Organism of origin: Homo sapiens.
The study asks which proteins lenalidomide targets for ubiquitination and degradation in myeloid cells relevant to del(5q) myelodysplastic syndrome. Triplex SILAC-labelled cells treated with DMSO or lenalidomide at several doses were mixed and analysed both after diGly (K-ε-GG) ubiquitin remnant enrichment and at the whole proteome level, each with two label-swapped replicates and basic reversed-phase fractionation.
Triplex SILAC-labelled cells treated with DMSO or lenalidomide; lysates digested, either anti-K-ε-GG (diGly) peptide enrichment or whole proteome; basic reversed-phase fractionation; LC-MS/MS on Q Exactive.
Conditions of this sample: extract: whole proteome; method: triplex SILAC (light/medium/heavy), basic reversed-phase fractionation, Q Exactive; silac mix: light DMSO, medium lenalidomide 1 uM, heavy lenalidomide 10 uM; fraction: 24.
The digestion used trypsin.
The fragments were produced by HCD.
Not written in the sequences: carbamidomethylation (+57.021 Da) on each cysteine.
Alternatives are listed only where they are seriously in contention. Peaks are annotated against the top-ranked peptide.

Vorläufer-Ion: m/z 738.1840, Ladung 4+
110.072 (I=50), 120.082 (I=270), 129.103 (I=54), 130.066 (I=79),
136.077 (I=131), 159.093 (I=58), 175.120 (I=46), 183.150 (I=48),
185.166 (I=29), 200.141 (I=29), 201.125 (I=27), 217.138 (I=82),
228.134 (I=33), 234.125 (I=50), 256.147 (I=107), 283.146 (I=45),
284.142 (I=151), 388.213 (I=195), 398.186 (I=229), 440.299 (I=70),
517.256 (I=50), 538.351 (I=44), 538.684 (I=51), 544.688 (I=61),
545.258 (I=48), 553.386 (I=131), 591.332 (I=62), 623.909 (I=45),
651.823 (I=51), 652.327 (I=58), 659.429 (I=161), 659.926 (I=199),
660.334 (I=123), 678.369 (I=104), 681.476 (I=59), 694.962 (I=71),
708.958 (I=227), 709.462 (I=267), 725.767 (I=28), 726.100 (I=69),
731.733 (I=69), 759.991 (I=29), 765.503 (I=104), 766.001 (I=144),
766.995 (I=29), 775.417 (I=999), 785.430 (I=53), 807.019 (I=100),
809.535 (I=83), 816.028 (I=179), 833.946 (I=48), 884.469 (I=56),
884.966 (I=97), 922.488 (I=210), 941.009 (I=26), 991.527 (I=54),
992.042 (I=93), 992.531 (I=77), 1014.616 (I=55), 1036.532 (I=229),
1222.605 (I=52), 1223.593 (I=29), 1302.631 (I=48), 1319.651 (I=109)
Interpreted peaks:
775.417,y7
120.082,imm(F)
709.462,b14++ isotope
398.186,int PWN
1036.532,y9
708.958,b14++
922.488,y8
659.926,b13++ isotope
388.213,y7++
816.028,b16++
659.429,b13++
284.142,int PW
766.001,b15++ isotope
553.386,b5
660.334,y11++
1319.651,y11
256.147,int PW-CO
678.369,y6
765.503,b15++
807.019,b16-H2O++
809.535,b7
440.299,b4
726.100,b20+++ isotope
591.332,y5
681.476,b6
652.327,y11-NH3++ isotope
159.093,imm(W)
1014.616,b19++
1222.605,y10
651.823,y11-NH3++
1302.631,y11-NH3
175.120,y1
623.909,b12++
228.134,int GVA
725.767,b20+++
Suggested sequence: RALVLKQPIGVAAVITPWNFPSAMITR
Probability correct: 99%
Close rivals: -
PTMs: none; Precursor mass error: +9.6 ppm